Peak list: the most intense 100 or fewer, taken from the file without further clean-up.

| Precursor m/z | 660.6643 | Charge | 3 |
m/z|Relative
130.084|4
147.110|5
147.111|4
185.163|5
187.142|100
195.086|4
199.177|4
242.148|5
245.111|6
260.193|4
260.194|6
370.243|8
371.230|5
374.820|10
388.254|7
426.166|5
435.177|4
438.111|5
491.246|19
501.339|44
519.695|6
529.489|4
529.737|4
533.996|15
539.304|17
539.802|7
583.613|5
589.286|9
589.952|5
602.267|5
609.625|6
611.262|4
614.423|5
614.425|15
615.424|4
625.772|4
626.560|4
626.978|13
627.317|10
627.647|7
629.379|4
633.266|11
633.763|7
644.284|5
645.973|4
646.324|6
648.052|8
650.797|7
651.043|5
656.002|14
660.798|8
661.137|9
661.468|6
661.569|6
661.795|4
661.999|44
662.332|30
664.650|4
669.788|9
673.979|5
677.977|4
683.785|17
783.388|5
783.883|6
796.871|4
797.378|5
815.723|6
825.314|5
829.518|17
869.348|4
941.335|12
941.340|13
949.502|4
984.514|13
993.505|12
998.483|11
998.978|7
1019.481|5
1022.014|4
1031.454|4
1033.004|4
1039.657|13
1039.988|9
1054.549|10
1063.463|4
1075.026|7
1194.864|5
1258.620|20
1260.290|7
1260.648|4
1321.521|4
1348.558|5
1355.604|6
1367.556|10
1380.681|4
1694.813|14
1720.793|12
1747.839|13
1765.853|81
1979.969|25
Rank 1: TLAENAGMDPINTLIQLK with a potassium ion in place of a proton (+37.956 Da); the site is not settled
Match confidence: 90%
From protein: Thermosome subunit alpha (CPM_1359, A0A1N5VEY8); Location: 447-464; Taxon: Cuniculiplasma divulgatum
Matched peaks:
- 147.11: y1
- 260.19: y2
- 388.25: y3
- 501.34: y4
- 614.42: y5
- 829.52: y7
- 1039.66: y9
- 1380.68: y12
- 783.39: y14++
- 1694.81: y15
- 1765.85: y16
- 589.29: y16+++
- 626.98: y17+++
- 941.34: b9
- 1720.79: b16
- 130.08: y1-NH3
- 370.24: y3-H2O
- 371.23: y3-NH3
- 1747.84: y16-H2O
- 1348.56: b13-H2O
- 187.14: a2
- 1979.97: p
- 615.42: y5 isotope
- 627.32: y17+++ isotope
- 627.65: y17+++ 2nd isotope
- 783.88: y14++ isotope

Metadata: Sample from Cuniculiplasma divulgatum. The sample: strain: S5 (JCM 30642T); material: cells; medium: modified DSMZ medium 88. Proteolysis was carried out with trypsin.